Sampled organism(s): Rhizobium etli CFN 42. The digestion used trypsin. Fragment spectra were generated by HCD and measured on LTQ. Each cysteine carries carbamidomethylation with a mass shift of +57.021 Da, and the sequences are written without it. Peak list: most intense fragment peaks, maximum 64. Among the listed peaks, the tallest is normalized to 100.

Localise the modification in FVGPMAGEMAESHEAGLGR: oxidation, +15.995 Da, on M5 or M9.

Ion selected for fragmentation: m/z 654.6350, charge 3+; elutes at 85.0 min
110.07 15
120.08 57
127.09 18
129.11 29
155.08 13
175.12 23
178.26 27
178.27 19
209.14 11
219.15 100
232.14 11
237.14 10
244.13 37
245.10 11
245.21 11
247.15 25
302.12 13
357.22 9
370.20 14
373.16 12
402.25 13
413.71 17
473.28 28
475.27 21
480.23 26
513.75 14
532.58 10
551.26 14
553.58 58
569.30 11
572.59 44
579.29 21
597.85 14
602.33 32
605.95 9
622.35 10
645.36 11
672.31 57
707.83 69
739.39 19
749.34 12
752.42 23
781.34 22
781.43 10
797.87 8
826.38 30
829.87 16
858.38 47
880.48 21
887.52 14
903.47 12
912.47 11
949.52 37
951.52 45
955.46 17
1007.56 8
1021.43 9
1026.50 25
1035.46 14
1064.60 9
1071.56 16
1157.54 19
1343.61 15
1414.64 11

M5 is the site: FVGPM(+15.99)AGEMAESHEAGLGR. What is seen for y13^2+ at 672.31, y14^2+ at 707.83 and y11 at 1157.54 fits M5 and does not fit M9.

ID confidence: very high
Annotated peaks:
110.07  immonium H
120.08  immonium F
127.09  int GP-CO
155.08  int GP
175.12  y1
219.15  a2
232.14  y2
245.10  int PM(+15.99)
247.15  b2
302.12  int GPM(+15.99)
370.20  y7^2+
373.16  int GPM(+15.99)A
402.25  y4
413.71  y8^2+
473.28  y5
513.75  y10^2+
553.58  y16^3+
572.59  y17^3+
602.33  y6
672.31  y13^2+
707.83  y14^2+
739.39  y7
749.34  y15-CH4SO^2+
781.34  y15^2+
797.87  y16-CH4SO^2+
826.38  y17-CH4SO^2+
829.87  y16^2+
858.38  y17^2+
955.46  y9
1026.50  y10
1157.54  y11
1343.61  y13
1414.64  y14